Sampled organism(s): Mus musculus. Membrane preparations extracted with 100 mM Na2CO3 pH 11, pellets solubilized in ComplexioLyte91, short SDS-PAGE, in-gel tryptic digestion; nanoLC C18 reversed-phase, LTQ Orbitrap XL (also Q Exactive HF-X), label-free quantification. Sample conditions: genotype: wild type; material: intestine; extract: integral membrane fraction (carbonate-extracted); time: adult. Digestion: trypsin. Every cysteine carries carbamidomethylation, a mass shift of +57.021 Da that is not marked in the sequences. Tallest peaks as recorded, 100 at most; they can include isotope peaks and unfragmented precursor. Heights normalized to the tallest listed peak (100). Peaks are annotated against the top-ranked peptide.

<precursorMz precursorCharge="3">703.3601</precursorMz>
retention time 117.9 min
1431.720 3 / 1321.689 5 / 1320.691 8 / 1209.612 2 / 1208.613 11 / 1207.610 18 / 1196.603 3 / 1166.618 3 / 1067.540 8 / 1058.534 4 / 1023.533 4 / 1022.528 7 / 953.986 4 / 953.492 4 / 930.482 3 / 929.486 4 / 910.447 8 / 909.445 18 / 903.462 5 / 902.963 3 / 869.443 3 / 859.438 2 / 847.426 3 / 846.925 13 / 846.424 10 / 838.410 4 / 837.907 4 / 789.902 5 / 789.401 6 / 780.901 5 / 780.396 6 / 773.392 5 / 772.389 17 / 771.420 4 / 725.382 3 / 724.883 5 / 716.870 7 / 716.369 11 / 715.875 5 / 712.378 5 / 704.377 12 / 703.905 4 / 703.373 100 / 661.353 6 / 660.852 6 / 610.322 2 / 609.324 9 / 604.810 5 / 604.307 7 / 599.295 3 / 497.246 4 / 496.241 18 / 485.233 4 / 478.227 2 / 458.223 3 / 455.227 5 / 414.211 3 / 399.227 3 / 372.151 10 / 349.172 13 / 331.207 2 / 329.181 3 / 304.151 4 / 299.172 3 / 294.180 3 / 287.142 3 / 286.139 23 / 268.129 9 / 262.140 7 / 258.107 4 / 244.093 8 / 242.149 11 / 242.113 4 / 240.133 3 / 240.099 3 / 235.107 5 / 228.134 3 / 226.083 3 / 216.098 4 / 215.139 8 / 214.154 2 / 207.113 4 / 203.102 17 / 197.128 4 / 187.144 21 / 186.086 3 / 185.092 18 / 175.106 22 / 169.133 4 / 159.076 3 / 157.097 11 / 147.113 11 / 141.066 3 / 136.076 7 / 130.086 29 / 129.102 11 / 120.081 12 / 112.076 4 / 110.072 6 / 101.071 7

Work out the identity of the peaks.
130.086,y1-NH3
286.139,b3-H2O
175.106,a2
187.144,int. TL-CO
185.092,b2-H2O
1207.610,y10
496.241,y4
909.445,y7
203.102,b2
772.389,y6
349.172,y3
846.925,y14 2+ isotope
120.081,immonium F
716.369,y12-NH3 2+
147.113,y1
1208.613,y10 isotope
129.102,y1-H2O
242.149,int. QL
846.424,y14 2+
372.151,int. NEQ
609.324,y5
1320.691,y11
244.093,int. NE
215.139,int. TL
910.447,y7 isotope
101.071,immonium Q
1022.528,y8
136.076,immonium Y
262.140,y2
716.870,y12-NH3 2+ isotope
604.307,y10 2+
110.072,immonium H
660.852,y11 2+
661.353,y11 2+ isotope
780.396,y13-H2O 2+
789.401,y13 2+
604.810,y10 2+ isotope
235.107,int. FS
773.392,y6 isotope
1321.689,y11 isotope
789.902,y13 2+ isotope
780.901,y13-H2O 2+ isotope
715.875,y12-H2O 2+
903.462,y15 2+ isotope
455.227,y7 2+
724.883,y12 2+
216.098,int. NE-CO
838.410,y14-NH3 2+ isotope
953.986,y16 2+ isotope
953.492,y16 2+
258.107,int. EQ
837.907,y14-NH3 2+
1023.533,y8 isotope
497.246,y4 isotope
485.233,int. LNEQ
304.151,b3
207.113,int. FS-CO
197.128,int. TL-H2O
725.382,y12 2+ isotope
847.426,y14 2+ 2nd isotope
329.181,int. TLN
299.172,int. QLG
186.086,int. GQ
902.963,y15 2+
228.134,int. LN
287.142,b3-H2O isotope
226.083,int. NE-H2O
414.211,int. IHY
399.227,b4-H2O
458.223,int. TLNE
240.099,int. EQ-H2O
1431.720,y12-NH3
478.227,y4-H2O
214.154,int. QL-CO
610.322,y5 isotope
1209.612,y10 2nd isotope

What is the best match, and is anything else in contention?
1) TTTLNEQLGQIHYIFSDK [very strong]

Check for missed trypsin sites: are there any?
It has none.

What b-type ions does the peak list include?
b2 and b3.

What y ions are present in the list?
y1, y2, y3, y4, y5, y6, y7, y8, y10, y11, y12, y13, y14, y15 and y16.